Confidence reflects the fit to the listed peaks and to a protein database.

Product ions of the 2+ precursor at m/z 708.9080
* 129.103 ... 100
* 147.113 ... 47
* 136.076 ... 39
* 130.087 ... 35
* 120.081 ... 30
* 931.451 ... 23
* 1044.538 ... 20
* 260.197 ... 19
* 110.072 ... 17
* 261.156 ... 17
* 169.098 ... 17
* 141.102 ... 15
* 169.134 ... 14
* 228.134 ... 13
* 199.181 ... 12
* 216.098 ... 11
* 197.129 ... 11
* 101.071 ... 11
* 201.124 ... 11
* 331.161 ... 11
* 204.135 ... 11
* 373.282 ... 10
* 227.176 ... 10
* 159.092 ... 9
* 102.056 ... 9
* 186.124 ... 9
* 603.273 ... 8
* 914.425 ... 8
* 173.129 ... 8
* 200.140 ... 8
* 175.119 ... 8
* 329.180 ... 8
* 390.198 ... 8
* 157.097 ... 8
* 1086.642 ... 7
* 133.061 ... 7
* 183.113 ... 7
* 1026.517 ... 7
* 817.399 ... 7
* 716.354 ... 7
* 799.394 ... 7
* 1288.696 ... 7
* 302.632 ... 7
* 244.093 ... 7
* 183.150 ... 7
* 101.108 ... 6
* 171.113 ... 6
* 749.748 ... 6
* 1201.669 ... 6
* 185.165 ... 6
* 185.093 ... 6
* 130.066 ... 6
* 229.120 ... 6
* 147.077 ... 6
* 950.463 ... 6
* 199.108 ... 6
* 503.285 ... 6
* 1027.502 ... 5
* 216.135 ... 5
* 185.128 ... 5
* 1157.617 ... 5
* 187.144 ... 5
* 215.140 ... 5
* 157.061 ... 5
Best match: KSN[+0.9840]GNTLTNILLK (98%)
PTMs: deamidation on N3
Monoisotopic mass: 1415.7984 Da
Matched intensity: 47%
Bonds covered: 10 of 12
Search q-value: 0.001
Measured neutral mass: 1415.801 Da
Residues the ladder does not order: G4-T6
Peak assignments:
- a1, 101.108
- y1-H2O, 129.103
- y1-NH3, 130.087
- y1, 147.113
- b2-NH3, 199.108
- b2, 216.135
- y2, 260.197
- internal NTL, 329.180
- b3, 331.161
- y3, 373.282
- b6, 603.273
- b7, 716.354
- b8-H2O, 799.394
- b8, 817.399
- b9-NH3, 914.425
- b9, 931.451
- b10-H2O, 1026.517
- b10-NH3, 1027.502
- b10, 1044.538
- y10, 1086.642
- b11, 1157.617
- y11, 1201.669
- y12, 1288.696

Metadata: The sample material stems from Plasmodium falciparum 3D7. Conditions of this sample: genotype: episomal PfRbx1-myc expression; treatment: Myc-Trap immunoprecipitation; extract: anti-Myc immunoprecipitate eluate. Digestion of the proteins employed trypsin. Instrument and fragmentation method: Q Exactive HF, HCD.